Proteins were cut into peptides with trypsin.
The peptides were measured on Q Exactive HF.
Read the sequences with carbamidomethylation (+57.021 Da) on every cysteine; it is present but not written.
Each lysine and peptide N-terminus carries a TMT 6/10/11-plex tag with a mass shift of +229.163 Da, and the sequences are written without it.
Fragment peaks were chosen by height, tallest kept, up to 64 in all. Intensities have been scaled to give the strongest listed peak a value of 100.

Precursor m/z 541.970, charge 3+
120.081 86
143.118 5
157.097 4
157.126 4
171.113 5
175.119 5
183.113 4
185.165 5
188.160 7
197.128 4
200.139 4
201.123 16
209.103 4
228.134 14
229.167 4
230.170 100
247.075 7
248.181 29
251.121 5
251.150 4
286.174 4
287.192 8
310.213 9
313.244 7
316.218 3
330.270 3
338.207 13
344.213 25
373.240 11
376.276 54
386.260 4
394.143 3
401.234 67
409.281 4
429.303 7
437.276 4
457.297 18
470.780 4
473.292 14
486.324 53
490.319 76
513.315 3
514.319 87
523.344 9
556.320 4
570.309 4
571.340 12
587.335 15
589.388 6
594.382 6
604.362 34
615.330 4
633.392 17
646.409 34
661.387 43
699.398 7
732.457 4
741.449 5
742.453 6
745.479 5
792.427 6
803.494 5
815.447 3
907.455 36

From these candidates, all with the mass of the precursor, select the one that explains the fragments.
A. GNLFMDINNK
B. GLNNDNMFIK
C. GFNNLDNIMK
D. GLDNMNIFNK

Result: A, GNLFMDINNK.

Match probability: 0.99
Assigned peaks: imm. F at 120.081, internal NL-28 at 200.139, internal NL at 228.134, whole tag at 230.170, internal MD at 247.075, b1 at 287.192, a2 at 373.240, y1 at 376.276, internal FMD at 394.143, b2 at 401.234, y2-17 at 473.292, a3 at 486.324, y2 at 490.319, b3 at 514.319, y3-17 at 587.335, y3 at 604.362, a4 at 633.392, b4 at 661.387, b5 at 792.427, y5-17 at 815.447, b6 at 907.455